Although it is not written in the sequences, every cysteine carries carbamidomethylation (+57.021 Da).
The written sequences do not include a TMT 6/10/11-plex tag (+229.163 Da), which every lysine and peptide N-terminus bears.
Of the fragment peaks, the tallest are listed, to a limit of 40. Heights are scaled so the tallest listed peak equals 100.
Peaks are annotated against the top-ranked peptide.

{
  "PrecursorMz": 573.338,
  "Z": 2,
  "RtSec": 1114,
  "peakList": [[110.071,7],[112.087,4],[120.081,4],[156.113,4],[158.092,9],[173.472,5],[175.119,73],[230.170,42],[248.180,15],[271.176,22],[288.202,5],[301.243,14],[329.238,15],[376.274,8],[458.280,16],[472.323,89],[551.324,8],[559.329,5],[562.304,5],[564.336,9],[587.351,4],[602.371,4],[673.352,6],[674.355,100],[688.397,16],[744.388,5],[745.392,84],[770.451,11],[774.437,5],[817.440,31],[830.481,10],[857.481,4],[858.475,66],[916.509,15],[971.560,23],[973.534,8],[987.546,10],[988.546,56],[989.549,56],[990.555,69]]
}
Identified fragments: 175.119 -> y1 +R, 288.202 -> y2 +L, 472.323 -> y4 +AI, 587.351 -> y5 +D, 688.397 -> y6 +T, 817.440 -> y7 +E, 329.238 -> b1 +V, 458.280 -> b2 +E, 559.329 -> b3 +T, 674.355 -> b4 +D, 745.392 -> b5 +A, 858.475 -> b6 +I, 971.560 -> b7 +L, 158.092 -> y1-NH3, 271.176 -> y2-NH3, 301.243 -> a1, 830.481 -> a6, 564.336 -> precursor-H2O++, 112.087 -> Imm-R-NH3, 230.170 -> whole tag
Ranking:
* VETDAILR, 99%
Molecular formula: C47[13C]4H89N12[15N]O16
Calculated monoisotopic mass: 1144.6655 Da
Explained intensity: 68%
Bond coverage: 7 of 7
Source protein: RNB domain-containing protein (CTHT_0027950, G0S7F4)
Location: 687-694

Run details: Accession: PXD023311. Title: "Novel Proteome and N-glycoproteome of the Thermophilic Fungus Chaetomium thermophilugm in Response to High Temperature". Taxon: Thermochaetoides thermophila. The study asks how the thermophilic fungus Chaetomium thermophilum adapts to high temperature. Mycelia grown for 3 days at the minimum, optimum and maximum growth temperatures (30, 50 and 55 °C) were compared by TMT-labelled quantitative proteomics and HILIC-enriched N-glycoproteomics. Sample conditions: strain: CGMCC 3.17990; material: mycelium; medium: CCM medium; time: 3 days growth; temperature: 30, 50 and 55 °C mixed in one TMT set; fraction: 12. Protease for the digest: trypsin. Instrument: Q Exactive Plus, HCD.